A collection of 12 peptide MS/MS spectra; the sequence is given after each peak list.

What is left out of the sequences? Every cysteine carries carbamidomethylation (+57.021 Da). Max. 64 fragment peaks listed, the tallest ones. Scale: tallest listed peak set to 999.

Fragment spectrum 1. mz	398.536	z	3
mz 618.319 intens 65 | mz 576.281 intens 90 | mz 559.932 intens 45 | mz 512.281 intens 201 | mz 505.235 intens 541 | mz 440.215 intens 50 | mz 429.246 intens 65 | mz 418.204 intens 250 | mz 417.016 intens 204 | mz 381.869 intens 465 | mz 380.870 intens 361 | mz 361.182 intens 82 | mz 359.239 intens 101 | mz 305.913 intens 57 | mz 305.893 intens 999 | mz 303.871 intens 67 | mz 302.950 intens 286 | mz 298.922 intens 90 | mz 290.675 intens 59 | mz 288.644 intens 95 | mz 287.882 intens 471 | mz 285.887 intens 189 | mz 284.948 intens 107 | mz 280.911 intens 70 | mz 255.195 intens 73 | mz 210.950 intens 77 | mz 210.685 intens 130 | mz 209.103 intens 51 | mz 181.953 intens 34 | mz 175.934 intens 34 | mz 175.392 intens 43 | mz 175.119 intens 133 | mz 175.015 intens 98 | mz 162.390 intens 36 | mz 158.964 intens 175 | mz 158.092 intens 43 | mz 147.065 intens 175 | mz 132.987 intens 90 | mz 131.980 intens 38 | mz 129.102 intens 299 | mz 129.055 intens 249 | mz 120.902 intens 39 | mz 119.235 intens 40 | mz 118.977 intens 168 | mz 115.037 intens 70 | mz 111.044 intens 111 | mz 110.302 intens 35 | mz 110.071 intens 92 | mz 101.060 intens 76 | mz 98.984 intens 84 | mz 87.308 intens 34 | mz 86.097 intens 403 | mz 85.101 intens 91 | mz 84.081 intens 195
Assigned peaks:
84.081 → K-17 immonium
86.097 → L/I immonium
158.092 → y1-17
175.119 → y1
288.644 → b5^2+
361.182 → y3
418.204 → y4
429.246 → b4
505.235 → y5
512.281 → b5-64
576.281 → b5
618.319 → y6
Matches:
- SKVNM[Oxidation]LSGGER | 0.99
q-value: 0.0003

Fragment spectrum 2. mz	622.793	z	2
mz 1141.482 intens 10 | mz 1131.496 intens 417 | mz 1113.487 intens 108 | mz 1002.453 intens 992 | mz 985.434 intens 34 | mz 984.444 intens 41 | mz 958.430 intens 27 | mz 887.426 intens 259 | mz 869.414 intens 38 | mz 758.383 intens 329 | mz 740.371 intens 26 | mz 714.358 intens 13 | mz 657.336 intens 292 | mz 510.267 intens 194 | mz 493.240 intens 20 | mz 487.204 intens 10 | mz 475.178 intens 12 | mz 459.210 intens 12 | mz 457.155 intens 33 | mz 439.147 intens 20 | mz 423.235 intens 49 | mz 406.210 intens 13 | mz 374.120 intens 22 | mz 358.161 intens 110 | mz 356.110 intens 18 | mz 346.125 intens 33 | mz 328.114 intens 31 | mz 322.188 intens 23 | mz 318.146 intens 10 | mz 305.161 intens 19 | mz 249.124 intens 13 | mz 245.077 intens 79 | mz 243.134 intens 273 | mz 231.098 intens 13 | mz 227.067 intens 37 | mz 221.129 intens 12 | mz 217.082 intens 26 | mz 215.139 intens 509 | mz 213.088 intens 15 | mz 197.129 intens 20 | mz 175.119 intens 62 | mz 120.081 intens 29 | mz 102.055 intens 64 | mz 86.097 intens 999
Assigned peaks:
86.097 → L/I immonium
102.055 → E immonium
120.081 → F immonium
175.119 → y1
213.088 → ET-18 internal
215.139 → a2
217.082 → ED-28 internal
221.129 → TF-28 internal
227.067 → ED-18 internal
231.098 → ET internal
243.134 → b2
245.077 → ED internal
249.124 → TF internal
305.161 → y2-17
322.188 → y2
328.114 → DET-18 internal
346.125 → DET internal
356.110 → EDE-18 internal
358.161 → b3
374.120 → EDE internal
406.210 → y3-17
423.235 → y3
459.210 → a4
487.204 → b4
493.240 → y4-17
510.267 → y4
657.336 → y5
740.371 → y6-18
758.383 → y6
869.414 → y7-18
887.426 → y7
984.444 → y8-18
985.434 → y8-17
1002.453 → y8
1113.487 → y9-18
1131.496 → y9
Matches:
- IEDETFSTFR | 0.99
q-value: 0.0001

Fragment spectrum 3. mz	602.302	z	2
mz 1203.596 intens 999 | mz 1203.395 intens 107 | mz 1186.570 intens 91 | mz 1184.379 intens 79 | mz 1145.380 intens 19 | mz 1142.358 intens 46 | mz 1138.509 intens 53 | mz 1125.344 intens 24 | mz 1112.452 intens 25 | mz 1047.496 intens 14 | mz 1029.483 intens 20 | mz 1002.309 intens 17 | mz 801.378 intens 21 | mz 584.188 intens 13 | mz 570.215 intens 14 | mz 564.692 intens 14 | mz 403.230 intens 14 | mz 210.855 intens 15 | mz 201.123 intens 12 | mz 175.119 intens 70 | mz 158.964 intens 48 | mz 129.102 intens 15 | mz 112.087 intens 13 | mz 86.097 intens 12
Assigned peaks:
112.087 → R-17 immonium
175.119 → y1
403.230 → y3
801.378 → b7
1029.483 → b9
1047.496 → y9
1203.596 → precursor
Matches:
- REEVTGEVER | 0.90
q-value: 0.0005

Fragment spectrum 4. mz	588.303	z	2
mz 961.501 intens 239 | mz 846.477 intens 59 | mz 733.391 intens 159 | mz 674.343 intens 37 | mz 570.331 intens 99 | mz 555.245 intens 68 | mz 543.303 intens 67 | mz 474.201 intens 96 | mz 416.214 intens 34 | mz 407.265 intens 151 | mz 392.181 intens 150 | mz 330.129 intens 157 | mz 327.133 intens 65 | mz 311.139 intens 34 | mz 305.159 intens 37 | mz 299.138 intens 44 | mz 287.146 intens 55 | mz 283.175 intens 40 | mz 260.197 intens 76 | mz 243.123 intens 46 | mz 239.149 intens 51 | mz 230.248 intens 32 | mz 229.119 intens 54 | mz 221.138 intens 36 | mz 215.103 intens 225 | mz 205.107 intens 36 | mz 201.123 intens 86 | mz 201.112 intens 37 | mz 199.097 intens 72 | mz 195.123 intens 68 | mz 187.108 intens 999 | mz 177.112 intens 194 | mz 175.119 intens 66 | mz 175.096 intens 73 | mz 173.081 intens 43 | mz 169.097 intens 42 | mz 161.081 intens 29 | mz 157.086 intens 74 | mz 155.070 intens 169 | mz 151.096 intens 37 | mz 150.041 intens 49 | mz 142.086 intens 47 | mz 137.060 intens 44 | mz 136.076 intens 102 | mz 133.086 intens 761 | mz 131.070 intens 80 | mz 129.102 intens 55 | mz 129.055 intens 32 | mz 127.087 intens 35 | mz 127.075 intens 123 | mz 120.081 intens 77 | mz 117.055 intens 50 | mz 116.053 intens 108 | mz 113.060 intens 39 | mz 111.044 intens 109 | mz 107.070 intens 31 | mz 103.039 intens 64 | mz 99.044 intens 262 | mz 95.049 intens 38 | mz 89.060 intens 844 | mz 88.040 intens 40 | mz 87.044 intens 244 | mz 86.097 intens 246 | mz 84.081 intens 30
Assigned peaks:
84.081 → K-17 immonium
86.097 → L/I immonium
88.040 → a1
120.081 → F immonium
129.102 → y1-18
136.076 → Y immonium
187.108 → a2
215.103 → b2
260.197 → y2
330.129 → b3
392.181 → DIY internal
407.265 → y3
474.201 → YYF internal
555.245 → DIYY internal
570.331 → y4
733.391 → y5
846.477 → y6
961.501 → y7
Matches:
- DVDIYYFLK | 0.99
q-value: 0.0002

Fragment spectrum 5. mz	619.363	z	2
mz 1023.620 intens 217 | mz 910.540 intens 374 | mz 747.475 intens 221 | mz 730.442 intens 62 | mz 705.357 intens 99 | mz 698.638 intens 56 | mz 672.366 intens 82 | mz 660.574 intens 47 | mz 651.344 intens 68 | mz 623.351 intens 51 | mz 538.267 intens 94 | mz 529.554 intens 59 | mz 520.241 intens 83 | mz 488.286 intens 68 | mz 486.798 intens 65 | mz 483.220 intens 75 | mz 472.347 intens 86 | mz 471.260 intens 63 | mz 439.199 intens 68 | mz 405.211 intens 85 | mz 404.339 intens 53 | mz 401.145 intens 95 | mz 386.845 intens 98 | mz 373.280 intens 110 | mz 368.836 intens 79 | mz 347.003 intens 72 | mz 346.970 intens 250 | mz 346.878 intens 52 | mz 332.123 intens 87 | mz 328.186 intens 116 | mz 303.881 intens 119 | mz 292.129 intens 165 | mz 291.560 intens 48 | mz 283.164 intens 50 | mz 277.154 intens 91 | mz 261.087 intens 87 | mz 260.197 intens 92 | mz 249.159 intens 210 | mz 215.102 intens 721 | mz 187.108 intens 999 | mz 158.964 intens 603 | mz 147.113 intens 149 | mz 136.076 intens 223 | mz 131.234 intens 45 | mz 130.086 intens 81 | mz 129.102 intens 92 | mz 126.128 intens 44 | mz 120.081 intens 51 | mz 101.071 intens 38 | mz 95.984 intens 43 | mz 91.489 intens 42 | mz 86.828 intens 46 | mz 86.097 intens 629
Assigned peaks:
86.097 → L/I immonium
101.071 → Q immonium
120.081 → F immonium
129.102 → y1-18
130.086 → y1-17
136.076 → Y immonium
147.113 → y1
187.108 → a2
215.102 → b2
249.159 → LY-28 internal
260.197 → y2
277.154 → LY internal
292.129 → YQ internal
328.186 → b3
373.280 → y3
405.211 → LYQ internal
439.199 → YQF internal
472.347 → y4
488.286 → QFVI internal
538.267 → YQFV internal
730.442 → y6-17
747.475 → y6
910.540 → y7
1023.620 → y8
Matches:
- DVLYQFVIIK | 0.99
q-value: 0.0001

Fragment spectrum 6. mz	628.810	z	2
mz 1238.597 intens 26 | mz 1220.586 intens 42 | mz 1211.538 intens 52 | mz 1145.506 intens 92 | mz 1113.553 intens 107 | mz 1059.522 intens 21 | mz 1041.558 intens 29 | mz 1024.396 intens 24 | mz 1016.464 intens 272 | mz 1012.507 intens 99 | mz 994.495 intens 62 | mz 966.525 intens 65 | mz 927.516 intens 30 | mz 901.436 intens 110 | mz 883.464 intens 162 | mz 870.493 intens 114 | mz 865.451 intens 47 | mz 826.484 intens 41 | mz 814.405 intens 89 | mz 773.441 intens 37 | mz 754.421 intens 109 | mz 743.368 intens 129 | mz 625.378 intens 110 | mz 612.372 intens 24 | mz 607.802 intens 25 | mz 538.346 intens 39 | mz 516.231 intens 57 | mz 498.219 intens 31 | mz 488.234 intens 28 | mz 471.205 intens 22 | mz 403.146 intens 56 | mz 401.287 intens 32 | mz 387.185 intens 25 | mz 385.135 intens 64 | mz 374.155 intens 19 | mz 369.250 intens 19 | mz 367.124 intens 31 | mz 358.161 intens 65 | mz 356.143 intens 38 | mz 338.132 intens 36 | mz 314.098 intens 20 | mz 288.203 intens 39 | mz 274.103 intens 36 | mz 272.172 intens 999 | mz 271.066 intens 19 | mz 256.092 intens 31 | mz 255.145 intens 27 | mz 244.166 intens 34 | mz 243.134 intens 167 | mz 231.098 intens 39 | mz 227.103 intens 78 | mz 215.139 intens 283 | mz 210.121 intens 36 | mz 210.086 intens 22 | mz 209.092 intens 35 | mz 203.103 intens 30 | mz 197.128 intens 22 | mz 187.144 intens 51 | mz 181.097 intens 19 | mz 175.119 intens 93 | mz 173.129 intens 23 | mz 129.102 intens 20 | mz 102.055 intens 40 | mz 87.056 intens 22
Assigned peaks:
102.055 → E immonium
175.119 → y1
227.103 → b2-18
288.203 → y2
356.143 → b3-18
374.155 → b3
401.287 → y3
538.346 → y4
625.378 → y5
754.421 → y6
865.451 → y7-18
883.464 → y7
994.495 → y8-18
1012.507 → y8
1113.553 → y9
Matches:
- [Acetyl]-TTEEESHIIR | 0.99
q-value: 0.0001

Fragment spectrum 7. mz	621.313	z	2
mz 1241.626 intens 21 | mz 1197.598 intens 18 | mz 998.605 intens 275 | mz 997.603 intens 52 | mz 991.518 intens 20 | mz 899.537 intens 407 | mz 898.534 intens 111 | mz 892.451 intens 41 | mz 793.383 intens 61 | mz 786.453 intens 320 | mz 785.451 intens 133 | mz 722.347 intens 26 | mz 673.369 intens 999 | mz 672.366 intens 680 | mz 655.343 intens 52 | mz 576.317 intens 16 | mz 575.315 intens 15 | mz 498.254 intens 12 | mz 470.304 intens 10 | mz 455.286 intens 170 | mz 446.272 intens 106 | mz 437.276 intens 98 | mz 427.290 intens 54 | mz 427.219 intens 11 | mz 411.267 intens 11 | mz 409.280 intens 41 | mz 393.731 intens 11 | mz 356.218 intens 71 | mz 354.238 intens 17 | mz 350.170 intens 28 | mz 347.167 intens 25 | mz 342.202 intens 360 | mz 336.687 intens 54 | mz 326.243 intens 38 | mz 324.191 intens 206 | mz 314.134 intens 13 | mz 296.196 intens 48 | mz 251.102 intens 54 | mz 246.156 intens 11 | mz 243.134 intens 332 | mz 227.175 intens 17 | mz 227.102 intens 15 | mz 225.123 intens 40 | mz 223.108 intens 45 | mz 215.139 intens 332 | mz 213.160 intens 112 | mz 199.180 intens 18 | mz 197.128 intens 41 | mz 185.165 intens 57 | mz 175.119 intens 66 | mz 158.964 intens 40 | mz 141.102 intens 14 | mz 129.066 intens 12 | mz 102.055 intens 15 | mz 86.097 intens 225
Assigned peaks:
86.097 → L/I immonium
175.119 → y1
223.108 → a2
251.102 → b2
347.167 → y3
350.170 → b3
722.347 → y6
793.383 → y7
892.451 → y8
991.518 → y9
1241.626 → precursor
Matches:
- SYVVAFLDGDR | 0.90
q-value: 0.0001

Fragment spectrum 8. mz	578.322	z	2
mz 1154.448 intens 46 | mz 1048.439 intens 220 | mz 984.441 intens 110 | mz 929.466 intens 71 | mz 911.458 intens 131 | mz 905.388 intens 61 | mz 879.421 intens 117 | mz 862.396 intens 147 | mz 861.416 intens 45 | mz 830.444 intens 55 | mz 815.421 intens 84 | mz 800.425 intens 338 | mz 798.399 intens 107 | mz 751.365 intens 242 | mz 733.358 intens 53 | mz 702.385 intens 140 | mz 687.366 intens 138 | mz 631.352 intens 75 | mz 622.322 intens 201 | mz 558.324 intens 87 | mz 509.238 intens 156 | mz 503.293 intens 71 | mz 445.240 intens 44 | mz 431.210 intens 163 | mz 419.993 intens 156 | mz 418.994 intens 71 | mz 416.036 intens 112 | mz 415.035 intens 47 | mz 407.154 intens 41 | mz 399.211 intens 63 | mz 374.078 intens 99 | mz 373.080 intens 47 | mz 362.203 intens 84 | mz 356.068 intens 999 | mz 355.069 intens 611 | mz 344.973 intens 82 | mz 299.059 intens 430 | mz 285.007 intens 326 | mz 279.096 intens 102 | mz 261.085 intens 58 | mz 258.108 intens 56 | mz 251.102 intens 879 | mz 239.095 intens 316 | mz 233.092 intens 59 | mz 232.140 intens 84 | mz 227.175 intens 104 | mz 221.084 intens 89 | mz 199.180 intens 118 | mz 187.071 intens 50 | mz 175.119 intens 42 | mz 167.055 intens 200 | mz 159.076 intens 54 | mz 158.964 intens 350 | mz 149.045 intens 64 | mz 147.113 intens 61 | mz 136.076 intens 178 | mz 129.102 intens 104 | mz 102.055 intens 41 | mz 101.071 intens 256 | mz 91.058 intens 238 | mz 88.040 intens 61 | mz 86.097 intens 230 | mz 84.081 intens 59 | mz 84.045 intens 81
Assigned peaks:
84.045 → E-18 immonium
84.081 → K-17 immonium
86.097 → L/I immonium
88.040 → D immonium
102.055 → E immonium
175.119 → y1
199.180 → a2
227.175 → b2
232.140 → y2
800.425 → y7
911.458 → y8-18
929.466 → y8
Matches:
- LLEPIDKDGR | 0.90
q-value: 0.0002

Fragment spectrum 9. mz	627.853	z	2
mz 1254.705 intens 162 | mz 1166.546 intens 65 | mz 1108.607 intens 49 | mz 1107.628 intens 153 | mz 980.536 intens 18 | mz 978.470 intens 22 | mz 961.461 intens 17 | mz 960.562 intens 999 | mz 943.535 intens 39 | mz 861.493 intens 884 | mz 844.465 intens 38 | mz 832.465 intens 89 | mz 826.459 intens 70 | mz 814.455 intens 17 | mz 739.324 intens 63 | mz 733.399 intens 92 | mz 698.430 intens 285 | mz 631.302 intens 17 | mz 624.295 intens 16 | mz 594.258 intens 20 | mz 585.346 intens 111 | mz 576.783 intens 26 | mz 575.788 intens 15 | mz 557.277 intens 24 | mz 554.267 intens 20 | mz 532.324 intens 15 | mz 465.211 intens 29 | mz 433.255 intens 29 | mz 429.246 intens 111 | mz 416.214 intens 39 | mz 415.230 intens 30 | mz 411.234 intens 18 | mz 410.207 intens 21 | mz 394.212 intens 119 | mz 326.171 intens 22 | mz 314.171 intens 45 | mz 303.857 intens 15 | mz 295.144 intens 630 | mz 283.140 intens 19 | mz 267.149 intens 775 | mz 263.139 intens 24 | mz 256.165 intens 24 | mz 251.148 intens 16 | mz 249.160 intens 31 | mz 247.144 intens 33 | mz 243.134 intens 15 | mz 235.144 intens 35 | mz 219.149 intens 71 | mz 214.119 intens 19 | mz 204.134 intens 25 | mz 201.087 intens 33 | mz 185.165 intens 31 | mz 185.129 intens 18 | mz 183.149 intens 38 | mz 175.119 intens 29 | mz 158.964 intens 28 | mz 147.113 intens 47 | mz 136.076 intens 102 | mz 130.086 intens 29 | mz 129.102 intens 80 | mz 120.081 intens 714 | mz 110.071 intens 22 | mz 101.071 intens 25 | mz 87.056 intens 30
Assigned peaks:
101.071 → Q immonium
120.081 → F immonium
129.102 → y1-18
130.086 → y1-17
136.076 → Y immonium
147.113 → y1
219.149 → FV-28 internal
235.144 → VY-28 internal
247.144 → FV internal
263.139 → VY internal
267.149 → a2
283.140 → PGQ internal
295.144 → b2
394.212 → b3
410.207 → FVY internal
411.234 → y4-18
429.246 → y4
433.255 → YIR internal
532.324 → VYIR internal
557.277 → b4
585.346 → y5
698.430 → y6
826.459 → b6
844.465 → y7-17
861.493 → y7
943.535 → y8-17
960.562 → y8
980.536 → b8
1107.628 → y9
1254.705 → precursor
Matches:
- FFVYIRPGQK | 0.99
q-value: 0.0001

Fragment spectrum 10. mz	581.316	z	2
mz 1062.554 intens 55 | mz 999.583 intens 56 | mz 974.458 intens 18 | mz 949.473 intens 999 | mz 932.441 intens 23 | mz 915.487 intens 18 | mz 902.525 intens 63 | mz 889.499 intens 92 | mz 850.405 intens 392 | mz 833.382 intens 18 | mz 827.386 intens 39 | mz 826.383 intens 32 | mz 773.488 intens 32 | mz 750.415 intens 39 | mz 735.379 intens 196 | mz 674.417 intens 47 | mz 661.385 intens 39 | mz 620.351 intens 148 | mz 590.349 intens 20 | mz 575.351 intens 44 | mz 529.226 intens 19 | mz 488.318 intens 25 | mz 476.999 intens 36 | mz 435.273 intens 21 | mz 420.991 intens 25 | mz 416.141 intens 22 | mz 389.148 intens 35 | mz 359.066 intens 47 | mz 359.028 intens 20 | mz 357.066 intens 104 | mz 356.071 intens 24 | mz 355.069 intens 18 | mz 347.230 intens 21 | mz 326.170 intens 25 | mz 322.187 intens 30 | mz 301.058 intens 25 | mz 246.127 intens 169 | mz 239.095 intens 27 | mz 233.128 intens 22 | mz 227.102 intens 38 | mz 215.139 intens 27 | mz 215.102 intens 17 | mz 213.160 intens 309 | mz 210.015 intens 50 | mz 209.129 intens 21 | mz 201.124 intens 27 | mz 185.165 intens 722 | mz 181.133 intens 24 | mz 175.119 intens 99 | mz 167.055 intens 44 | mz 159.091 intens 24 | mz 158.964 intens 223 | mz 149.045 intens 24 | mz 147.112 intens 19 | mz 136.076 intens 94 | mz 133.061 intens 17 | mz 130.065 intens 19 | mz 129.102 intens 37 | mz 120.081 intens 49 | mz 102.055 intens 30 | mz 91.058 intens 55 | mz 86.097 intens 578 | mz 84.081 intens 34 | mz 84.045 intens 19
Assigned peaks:
86.097 → L/I immonium
120.081 → F immonium
175.119 → y1
185.165 → a2
213.160 → b2
215.102 → VD internal
322.187 → y2
416.141 → DDNA internal
435.273 → y3
620.351 → y5
735.379 → y6
833.382 → y7-17
850.405 → y7
932.441 → y8-17
949.473 → y8
1062.554 → y9
Matches:
- VIVDDNALFR | 0.99
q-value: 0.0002

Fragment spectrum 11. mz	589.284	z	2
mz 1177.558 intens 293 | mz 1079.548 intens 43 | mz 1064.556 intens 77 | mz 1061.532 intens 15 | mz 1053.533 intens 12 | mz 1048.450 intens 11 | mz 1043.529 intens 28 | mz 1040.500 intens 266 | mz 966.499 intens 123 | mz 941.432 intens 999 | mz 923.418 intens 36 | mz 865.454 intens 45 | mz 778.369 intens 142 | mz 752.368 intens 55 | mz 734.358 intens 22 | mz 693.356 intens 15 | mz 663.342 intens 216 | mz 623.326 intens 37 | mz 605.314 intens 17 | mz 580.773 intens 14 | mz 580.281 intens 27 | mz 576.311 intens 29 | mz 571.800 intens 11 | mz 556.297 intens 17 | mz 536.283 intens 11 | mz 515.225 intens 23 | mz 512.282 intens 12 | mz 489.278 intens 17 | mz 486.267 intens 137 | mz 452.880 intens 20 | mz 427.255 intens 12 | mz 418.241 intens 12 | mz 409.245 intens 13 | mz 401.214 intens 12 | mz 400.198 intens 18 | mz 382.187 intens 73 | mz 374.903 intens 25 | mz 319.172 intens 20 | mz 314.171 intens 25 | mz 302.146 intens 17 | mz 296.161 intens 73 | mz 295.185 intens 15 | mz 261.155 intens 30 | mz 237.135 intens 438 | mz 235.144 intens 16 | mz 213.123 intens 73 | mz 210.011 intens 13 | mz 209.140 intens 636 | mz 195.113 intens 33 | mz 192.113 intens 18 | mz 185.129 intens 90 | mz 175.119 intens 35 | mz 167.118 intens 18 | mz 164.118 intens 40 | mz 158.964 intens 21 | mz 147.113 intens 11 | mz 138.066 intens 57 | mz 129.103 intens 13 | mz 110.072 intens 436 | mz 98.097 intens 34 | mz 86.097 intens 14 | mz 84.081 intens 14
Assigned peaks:
110.072 → H immonium
175.119 → y1
209.140 → a2
237.135 → b2
302.146 → y3-17
319.172 → y3
382.187 → b3-18
400.198 → b3
401.214 → y4-17
418.241 → y4
489.278 → y5
515.225 → b4
576.311 → y6
580.281 → precursor-18^2+
580.773 → precursor-17^2+
663.342 → y7
778.369 → y8
923.418 → y9-18
941.432 → y9
1040.500 → y10
1177.558 → precursor
Matches:
- HVYDSSAVGSR | 0.99
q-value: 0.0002

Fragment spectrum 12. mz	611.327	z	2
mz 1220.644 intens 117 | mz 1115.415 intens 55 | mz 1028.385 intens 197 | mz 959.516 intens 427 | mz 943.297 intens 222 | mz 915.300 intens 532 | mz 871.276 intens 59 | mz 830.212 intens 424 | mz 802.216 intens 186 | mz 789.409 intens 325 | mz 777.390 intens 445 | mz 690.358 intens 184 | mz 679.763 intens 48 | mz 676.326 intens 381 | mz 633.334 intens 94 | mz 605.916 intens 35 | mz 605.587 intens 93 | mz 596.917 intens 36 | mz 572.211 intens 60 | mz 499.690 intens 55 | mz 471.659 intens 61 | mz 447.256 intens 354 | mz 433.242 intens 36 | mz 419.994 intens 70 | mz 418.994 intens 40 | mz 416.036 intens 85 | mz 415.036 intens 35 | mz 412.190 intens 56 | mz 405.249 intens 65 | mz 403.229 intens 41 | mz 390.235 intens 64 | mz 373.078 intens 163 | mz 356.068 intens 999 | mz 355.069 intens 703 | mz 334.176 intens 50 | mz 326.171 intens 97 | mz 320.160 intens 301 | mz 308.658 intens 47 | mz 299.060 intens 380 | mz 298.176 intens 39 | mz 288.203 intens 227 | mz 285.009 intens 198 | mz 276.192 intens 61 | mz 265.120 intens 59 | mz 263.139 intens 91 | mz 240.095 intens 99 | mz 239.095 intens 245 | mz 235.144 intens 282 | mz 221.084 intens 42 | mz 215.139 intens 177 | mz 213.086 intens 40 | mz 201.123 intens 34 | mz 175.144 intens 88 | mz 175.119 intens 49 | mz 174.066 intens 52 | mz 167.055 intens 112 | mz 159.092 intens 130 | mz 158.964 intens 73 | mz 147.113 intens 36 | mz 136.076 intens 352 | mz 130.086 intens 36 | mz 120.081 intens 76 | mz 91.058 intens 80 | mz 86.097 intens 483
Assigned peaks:
86.097 → L/I immonium
136.076 → Y immonium
175.119 → y1
235.144 → a2
263.139 → b2
288.203 → y2
320.160 → b3
334.176 → YGL internal
403.229 → y3
405.249 → a4
433.242 → b4
447.256 → YGLL internal
676.326 → y6
789.409 → y7
959.516 → y9
Matches:
- VYGLLGTDDLR | 0.99
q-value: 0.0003

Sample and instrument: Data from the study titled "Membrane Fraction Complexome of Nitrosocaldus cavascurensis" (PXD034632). Taxon: Candidatus Nitrosocaldus cavascurensis. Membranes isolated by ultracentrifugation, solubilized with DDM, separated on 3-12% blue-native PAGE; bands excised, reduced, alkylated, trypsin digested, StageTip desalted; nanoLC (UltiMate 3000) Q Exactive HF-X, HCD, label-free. Digestion was done with trypsin. Fragment peaks have been charge-reduced to 1+ wherever their charge could be determined.